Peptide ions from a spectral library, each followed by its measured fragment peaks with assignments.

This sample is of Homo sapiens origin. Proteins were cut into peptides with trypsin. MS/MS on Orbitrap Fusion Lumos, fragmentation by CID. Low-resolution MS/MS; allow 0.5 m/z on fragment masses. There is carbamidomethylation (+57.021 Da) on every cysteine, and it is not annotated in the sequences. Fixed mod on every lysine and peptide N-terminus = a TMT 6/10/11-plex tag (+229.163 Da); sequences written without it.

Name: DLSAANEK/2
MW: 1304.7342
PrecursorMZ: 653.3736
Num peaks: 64
230.1 55
345.2 87 b1+
376.2 120 y1+
377.4 66
445.5 59
487.8 53
490.3 52
507.8 51
538.4 65
545.4 107 b3+
554.4 390
572.4 44
573.7 44
575.2 66
588.2 49
592.8 80
596.1 104
597.2 88
603.3 50
604.4 999
609.2 51
610.4 109
613.9 92
614.7 46
616.2 110 b4+
619.3 118 y3+
620.1 57 y3+ iso1
621.5 103
624.6 53
626.5 82
628.6 173
630.4 49
631.6 641
632.3 261
633.2 128
635.2 163
636.3 102
641.1 59
644.8 709 prec-H2O++
645.5 53
647.2 102
666.2 45
673.2 54
687.5 63 b5+
690.4 99 y4+
702.0 58
735.3 49
748.7 76
761.3 86 y5+
783.3 87
794.8 66
801.5 79 b6+
848.4 133 y6+
887.6 83
930.4 221 b7+
949.9 44
961.5 87 y7+
1029.6 51
1058.6 56
1076.6 44
1147.6 79
1148.5 107
1149.5 99
1151.6 174
Confidence in the match: 0.99

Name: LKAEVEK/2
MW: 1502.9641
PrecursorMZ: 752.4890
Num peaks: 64
230.2 109
376.3 171 y1+
505.3 97 y2+
530.6 79
577.2 126
578.3 116
581.4 120 y6++
604.4 209 y3+
627.5 84
660.8 104
664.8 175
672.3 86
673.7 253
674.5 152
685.7 150
688.3 149
692.5 160
693.7 161
695.4 89
699.2 108
700.4 177 b2+
707.1 122
708.5 94
709.4 126
711.5 152
712.3 117
716.7 157
719.5 139
720.4 400
721.6 120
722.4 100
723.4 93
724.6 135
725.6 121
729.5 143
731.0 408
731.7 134
733.5 200 y4+
734.5 560
735.6 173
736.4 107
739.4 106
742.1 181
743.5 999
771.6 86 b3+
792.4 85
793.5 114
804.6 104 y5+
829.9 279
900.7 334 b4+
926.5 139
927.7 209
1004.7 214
1041.6 81
1049.8 119
1128.7 259 b6+
1146.8 125
1161.7 195 y6+
1274.7 198
1329.6 109
1345.9 231
1346.8 406
1347.8 263
1349.8 522
Confidence in the match: 0.98

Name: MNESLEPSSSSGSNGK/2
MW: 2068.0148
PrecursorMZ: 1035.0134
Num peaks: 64
361.2 51 b1+
433.3 43 y2+
475.3 45 b2+
547.3 31 y3+
576.3 38 a3+
604.3 67 b3+
663.5 39 a4+
673.5 33
690.3 26
691.4 192 b4+ or y5+
776.4 67 a5+
778.5 79 y6+
785.5 28
786.5 53 b5-H2O+
804.4 190 b5+
805.0 25
865.4 53 y7+
905.4 104 a6+
915.4 29 b6-H2O+
916.4 82 b6-NH3+
921.3 29
933.5 754 b6+
934.5 119
935.4 30
943.8 34
952.5 87 y8+
966.6 23
969.2 29
975.7 28
978.1 45
987.1 27
992.6 26
994.0 32
994.7 34
1002.6 52 a7+
1003.5 24
1008.1 35
1011.4 33
1012.3 30
1014.7 45
1015.9 135
1017.1 132
1026.2 191 prec-H2O++
1117.6 44 b8+
1118.5 87
1119.6 84
1136.6 999 y10+
1137.7 101 y10+ iso1
1176.7 23 a9+
1247.6 75 y11-H2O+
1265.6 128 y11+
1274.2 25
1291.8 33
1360.6 29 b11-H2O+
1378.7 104 y12+
1447.7 26 y13-H2O+
1465.8 138 y13+
1594.8 32 y14+
1636.8 26 b14+
1708.8 47 y15+
1894.0 24
1911.0 33
1911.8 37
1914.9 38
Confidence in the match: 0.99

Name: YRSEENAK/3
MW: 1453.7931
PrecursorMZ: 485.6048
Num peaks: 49
230.2 35
275.0 19
369.3 25
376.3 42 y1+
377.1 13 y1+ iso1
383.3 45 b4++
403.7 13
421.5 22
423.7 11
428.2 11
431.5 11
434.0 26
439.9 19
447.6 125 b5++
448.4 13
450.6 37
451.4 12
452.4 11
453.5 999 y6++
454.5 36
456.4 29
464.4 38
467.6 29
475.3 23
476.2 15
476.8 283
477.9 11
480.0 73
505.1 22
526.4 20
532.6 21
544.3 20
549.3 47 b2+
561.4 60 y3+
562.3 26 y3+ iso1
604.8 10
613.5 55
619.4 10
640.7 17
641.9 24
649.1 268
649.9 118
650.9 149
651.6 25
663.7 12
676.5 10
690.4 27 y4+
748.4 35 b4-NH3+
877.5 11
Confidence in the match: 0.99